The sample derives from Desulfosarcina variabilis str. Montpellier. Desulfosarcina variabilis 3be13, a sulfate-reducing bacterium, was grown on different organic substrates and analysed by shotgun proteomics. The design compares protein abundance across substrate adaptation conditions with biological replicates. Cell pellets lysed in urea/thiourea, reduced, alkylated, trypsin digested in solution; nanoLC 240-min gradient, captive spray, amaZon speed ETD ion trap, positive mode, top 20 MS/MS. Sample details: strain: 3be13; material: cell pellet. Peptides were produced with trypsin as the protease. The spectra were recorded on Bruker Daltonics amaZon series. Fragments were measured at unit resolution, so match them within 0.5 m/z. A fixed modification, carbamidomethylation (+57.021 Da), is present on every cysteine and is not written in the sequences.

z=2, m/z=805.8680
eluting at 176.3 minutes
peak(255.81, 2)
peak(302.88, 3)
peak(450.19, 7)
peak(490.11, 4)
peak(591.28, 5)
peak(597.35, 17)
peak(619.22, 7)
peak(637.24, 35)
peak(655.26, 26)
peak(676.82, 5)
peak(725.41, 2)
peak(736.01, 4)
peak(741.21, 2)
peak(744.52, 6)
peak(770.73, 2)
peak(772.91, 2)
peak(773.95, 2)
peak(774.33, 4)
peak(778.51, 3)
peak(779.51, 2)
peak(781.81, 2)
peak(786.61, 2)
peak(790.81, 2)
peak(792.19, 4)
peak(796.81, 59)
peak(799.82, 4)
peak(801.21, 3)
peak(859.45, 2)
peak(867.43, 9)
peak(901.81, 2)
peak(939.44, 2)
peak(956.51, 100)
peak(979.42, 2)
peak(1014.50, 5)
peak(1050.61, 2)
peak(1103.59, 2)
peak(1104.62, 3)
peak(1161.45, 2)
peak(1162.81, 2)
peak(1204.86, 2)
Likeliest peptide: SGDM[Oxidation]TFPDFFFQR
Probability correct: 0.99
Chemical formula: C74H99N17O22S
Monoisotopic mass: 1609.6871 Da
Intensity explained: 78%
Bond coverage: 5 of 12
Order not shown by the fragments: S1-F6, F11-R13
Fragment assignments:
450.19 y3
490.11 b5-H2O
597.35 y4
637.24 b6-H2O
655.26 b6
744.52 y5
796.81 precursor-H2O^2
859.45 y6
867.43 b8
956.51 y7
1014.50 b9
1161.45 b10